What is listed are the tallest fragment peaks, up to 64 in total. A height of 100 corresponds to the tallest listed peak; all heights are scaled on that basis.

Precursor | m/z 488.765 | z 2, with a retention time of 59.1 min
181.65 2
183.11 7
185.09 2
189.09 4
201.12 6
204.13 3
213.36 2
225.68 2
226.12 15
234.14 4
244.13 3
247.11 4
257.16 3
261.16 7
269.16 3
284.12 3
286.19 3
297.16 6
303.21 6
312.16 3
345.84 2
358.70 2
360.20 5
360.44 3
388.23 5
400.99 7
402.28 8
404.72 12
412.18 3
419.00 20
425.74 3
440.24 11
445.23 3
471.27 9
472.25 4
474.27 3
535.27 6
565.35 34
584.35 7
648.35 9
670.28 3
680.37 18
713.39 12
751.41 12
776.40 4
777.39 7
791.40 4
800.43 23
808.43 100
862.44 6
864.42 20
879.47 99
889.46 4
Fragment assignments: 226.12: b3 | 269.16: a4 | 286.19: y2-NH3 | 297.16: b4 | 303.21: y2 | 402.28: y3 | 404.72: y7 2+ | 412.18: b5 | 440.24: y8 2+ | 565.35: y4 | 680.37: y5 | 751.41: y6 | 791.40: y7-NH3 | 808.43: y7 | 862.44: y8-NH3 | 879.47: y8
Interpretation: PAGADYVKR (0.99)
PTMs: none; Explained intensity: 61%; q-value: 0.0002; Observed mass: 975.515 Da; Peptide ends: one end was not made by the enzyme

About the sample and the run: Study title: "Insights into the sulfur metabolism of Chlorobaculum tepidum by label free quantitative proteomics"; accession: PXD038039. Organism(s): Chlorobaculum tepidum TLS. Protein digestion was performed with trypsin. Fragmentation = HCD.